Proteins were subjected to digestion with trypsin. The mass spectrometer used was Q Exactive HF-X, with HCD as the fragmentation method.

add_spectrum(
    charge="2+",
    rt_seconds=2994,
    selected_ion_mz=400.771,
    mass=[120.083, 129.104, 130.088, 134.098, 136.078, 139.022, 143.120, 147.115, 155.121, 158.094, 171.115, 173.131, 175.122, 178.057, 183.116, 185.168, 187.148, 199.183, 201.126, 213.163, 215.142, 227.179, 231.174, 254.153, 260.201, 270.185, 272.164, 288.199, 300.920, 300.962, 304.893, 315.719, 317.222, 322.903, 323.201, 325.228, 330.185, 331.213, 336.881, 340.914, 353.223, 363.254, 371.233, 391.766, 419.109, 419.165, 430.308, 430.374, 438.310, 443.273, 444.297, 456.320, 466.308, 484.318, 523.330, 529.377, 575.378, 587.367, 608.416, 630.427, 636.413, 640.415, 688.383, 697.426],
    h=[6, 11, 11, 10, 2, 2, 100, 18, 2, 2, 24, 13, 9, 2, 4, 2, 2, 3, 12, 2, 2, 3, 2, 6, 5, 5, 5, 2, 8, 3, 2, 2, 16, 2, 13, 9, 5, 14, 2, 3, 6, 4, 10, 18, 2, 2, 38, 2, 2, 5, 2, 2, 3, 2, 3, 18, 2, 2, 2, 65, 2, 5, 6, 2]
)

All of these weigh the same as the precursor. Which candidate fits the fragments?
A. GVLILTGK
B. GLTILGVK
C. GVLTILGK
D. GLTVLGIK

D, namely GLTVLGIK.

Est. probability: 99%
Peak annotations: {"147.115": "y1", "260.201": "y2", "317.222": "y3", "430.308": "y4", "529.377": "y5", "630.427": "y6", "315.719": "y6(2+)", "171.115": "b2", "272.164": "b3", "371.233": "b4", "484.318": "b5", "129.104": "y1-H2O", "130.088": "y1-NH3", "363.254": "y7-H2O(2+)", "254.153": "b3-H2O", "353.223": "b4-H2O", "466.308": "b5-H2O", "523.330": "b6-H2O", "636.413": "b7-H2O", "143.120": "a2", "456.320": "a5", "391.766": "parent-H2O(2+)", "173.131": "internal TV-CO", "183.116": "internal TV-H2O", "185.168": "internal VL-CO", "187.148": "internal LT-CO", "201.126": "internal TV", "213.163": "internal VL", "215.142": "internal LT", "270.185": "internal VLG"}